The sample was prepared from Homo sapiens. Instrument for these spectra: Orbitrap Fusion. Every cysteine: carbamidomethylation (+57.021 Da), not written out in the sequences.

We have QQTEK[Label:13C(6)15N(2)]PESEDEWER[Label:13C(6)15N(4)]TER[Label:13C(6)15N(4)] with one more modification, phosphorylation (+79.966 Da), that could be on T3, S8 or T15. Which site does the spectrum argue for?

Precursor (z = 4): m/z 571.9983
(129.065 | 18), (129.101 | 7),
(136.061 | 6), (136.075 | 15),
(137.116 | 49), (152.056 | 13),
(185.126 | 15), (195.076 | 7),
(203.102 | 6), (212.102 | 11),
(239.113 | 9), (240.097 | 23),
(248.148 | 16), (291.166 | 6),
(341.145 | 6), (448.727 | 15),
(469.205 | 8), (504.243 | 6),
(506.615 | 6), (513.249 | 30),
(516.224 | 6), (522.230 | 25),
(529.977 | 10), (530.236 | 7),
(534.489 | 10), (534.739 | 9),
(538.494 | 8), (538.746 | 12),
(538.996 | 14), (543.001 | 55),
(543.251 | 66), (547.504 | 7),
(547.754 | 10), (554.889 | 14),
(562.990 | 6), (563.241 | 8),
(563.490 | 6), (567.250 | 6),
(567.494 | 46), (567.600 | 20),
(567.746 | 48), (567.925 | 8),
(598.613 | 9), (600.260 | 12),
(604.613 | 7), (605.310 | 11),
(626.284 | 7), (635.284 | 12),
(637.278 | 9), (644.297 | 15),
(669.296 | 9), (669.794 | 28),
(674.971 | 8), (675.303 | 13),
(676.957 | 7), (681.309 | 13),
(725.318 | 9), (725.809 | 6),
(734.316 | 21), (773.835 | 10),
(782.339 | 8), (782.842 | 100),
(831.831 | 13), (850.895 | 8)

Judged by y12^3 at 554.889, y13^3 at 600.260 and y12^2 at 831.831, the fit is to S8 and not to T3. y6^2 at 448.727, y7^2 at 513.249 and y9^2 at 635.284 can be explained by S8 but not by T15. site: S8 | peptide: QQTEK[Label:13C(6)15N(2)]PES[Phospho]EDEWER[Label:13C(6)15N(4)]TER[Label:13C(6)15N(4)].

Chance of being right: 99%
Fragment matches: 185.126: y1 +R[Label:13C(6)15N(4)]; 291.166: y4^2 +R[Label:13C(6)15N(4)]TE; 448.727: y6^2 +WE; 513.249: y7^2 +E; 635.284: y9^2 +ED; 831.831: y12^2 +PES[Phospho]; 554.889: y12^3; 600.260: y13^3 +K[Label:13C(6)15N(2)]; 676.957: y15^3 +TE; 504.243: y7-H2O^2; 626.284: y9-H2O^2; 669.794: y10-H3PO4^2; 734.316: y11-H3PO4^2; 782.842: y12-H3PO4^2; 850.895: y13-H3PO4^2; 239.113: b2-H2O; 240.097: b2-NH3; 341.145: b3-NH3; 469.205: b4-H2O; 605.310: b5-H2O; 547.504: parent-H3PO4^4; 567.494: parent-H2O^4; 567.746: parent-NH3^4; 547.754: parent-H3PO4^4 M+1